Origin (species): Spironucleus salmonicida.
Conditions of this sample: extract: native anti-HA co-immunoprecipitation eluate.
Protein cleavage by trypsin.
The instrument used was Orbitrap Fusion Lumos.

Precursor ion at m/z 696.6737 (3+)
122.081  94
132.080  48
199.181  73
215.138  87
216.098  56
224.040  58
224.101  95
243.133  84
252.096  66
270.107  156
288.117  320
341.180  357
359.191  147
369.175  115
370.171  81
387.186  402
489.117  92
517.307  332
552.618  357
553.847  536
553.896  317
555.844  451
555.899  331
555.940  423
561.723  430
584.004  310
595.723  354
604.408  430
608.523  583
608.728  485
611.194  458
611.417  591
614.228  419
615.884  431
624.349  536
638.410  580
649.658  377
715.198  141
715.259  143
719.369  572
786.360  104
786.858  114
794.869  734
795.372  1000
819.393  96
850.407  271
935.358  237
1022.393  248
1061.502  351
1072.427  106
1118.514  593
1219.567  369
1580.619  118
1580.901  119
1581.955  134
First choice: ESAVIPGSQTGPNMSDIQTR
Confidence: 0.90
Competing matches: none
PTMs: none; Formula: C85H142N26O33S; Mass error: +1.9 ppm; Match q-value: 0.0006; Protein's organism: Spironucleus salmonicida; Order taken from the database: E1-A3, P6-Q9, P12-N13, S15-D16, I17-R20
Matched peaks:
122.081  94 ?
132.080  48 ?
199.181  73 ?
215.138  87 ?
216.098  56 ?
224.040  58 ?
224.101  95 ?
243.133  84 ?
252.096  66 ?
270.107  156 b3-H2O
288.117  320 b3
341.180  357 ?
359.191  147 a4
369.175  115 b4-H2O
370.171  81 internal PGSQ
387.186  402 b4
489.117  92 ?
517.307  332 y4
552.618  357 ?
553.847  536 ?
553.896  317 ?
555.844  451 ?
555.899  331 ?
555.940  423 ?
561.723  430 ?
584.004  310 ?
595.723  354 ?
604.408  430 ?
608.523  583 ?
608.728  485 ?
611.194  458 ?
611.417  591 ?
614.228  419 ?
615.884  431 ?
624.349  536 ?
638.410  580 ?
649.658  377 ?
715.198  141 ?
715.259  143 ?
719.369  572 y6
786.360  104 y15-NH3^2+
786.858  114 y15-NH3^2+ iso1
794.869  734 y15^2+
795.372  1000 y15^2+ iso1
819.393  96 ?
850.407  271 y7
935.358  237 ?
1022.393  248 ?
1061.502  351 y9
1072.427  106 ?
1118.514  593 y10
1219.567  369 y11
1580.619  118 ?
1580.901  119 ?
1581.955  134 ?